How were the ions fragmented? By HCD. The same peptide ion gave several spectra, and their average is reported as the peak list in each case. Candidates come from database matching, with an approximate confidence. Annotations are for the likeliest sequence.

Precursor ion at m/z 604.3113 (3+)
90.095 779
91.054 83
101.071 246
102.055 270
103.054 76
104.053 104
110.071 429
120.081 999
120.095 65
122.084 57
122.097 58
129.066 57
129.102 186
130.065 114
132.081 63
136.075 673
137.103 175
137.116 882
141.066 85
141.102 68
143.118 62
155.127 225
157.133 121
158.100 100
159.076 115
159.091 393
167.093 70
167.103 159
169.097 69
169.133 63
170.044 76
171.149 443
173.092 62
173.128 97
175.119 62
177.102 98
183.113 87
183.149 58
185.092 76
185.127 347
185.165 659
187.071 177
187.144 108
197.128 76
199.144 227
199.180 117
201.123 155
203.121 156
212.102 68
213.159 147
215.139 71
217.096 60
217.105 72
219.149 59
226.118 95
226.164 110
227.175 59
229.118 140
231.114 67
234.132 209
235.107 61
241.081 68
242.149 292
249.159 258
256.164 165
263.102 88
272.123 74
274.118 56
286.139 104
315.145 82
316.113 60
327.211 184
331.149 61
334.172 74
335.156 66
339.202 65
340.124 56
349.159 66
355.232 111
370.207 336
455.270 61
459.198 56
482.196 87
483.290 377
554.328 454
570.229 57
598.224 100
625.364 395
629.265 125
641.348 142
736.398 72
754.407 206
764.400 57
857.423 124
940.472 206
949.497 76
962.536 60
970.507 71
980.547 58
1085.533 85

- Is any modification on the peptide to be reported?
  Yes, the peptide carries a heavy SILAC label on K6 and a heavy SILAC label on K15.

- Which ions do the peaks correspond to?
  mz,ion
101.07,imm Q
120.08,imm F
137.12,y1-H2O
155.13,y1
159.09,imm W
185.17,a2
213.16,b2
226.16,y2
327.21,y3
455.27,y4
641.35,y5
857.42,y7
970.51,y8
1085.53,y9

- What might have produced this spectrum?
  IVFDDK[+8.0142]DITDWQTAK[+8.0142] (very strong)